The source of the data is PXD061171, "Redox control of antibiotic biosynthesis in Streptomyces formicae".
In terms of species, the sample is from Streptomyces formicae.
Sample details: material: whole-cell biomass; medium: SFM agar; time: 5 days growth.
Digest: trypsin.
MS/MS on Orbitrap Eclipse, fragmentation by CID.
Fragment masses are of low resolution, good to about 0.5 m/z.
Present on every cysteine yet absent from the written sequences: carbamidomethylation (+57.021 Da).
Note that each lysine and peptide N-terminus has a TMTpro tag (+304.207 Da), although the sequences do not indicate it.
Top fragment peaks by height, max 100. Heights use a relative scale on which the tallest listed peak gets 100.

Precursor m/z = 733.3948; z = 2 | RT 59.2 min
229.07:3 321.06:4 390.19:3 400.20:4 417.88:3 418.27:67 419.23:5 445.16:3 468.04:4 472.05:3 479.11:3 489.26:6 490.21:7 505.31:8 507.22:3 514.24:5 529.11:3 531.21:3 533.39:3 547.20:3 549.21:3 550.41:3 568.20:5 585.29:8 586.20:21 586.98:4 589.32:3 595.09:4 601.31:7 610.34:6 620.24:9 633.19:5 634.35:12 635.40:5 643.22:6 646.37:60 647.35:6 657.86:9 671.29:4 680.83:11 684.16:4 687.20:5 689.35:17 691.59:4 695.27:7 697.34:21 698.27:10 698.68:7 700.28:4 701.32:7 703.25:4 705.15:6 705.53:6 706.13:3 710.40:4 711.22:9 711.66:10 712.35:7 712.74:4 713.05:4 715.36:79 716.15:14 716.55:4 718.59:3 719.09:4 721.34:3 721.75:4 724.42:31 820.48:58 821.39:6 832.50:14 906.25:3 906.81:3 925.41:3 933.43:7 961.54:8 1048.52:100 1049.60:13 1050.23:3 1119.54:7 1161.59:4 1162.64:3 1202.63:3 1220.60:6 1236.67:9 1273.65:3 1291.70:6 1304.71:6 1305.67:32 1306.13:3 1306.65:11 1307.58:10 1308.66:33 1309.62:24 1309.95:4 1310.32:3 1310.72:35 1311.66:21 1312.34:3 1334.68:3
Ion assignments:
* 418.27 = y4
* 646.37 = y6
* 832.50 = y8
* 961.54 = y9
* 1048.52 = y10
* 505.31 = b2
* 634.35 = b3
* 705.53 = b4
* 820.48 = b5
* 1119.54 = b8
* 1220.60 = b9
* 1291.70 = b10
* 400.20 = y4-H2O
* 1202.63 = b9-H2O
* 1273.65 = b10-H2O
* 724.42 = precursor-H2O++
* 419.23 = y4 M+1
* 635.40 = b3 M+1
* 647.35 = y6 M+1
* 821.39 = b5 M+1
* 1049.60 = y10 M+1
Candidates:
1. LSEADIDATAR, 99%
Modified residues: only the fixed ones; Molecular formula: C55[13C]7H105N15[15N]2O23; Theoretical neutral mass: 1464.7745 Da; Share of listed intensity explained: 40%; Cleavages seen: 9 of 10; Precursor neutral mass: 1464.775 Da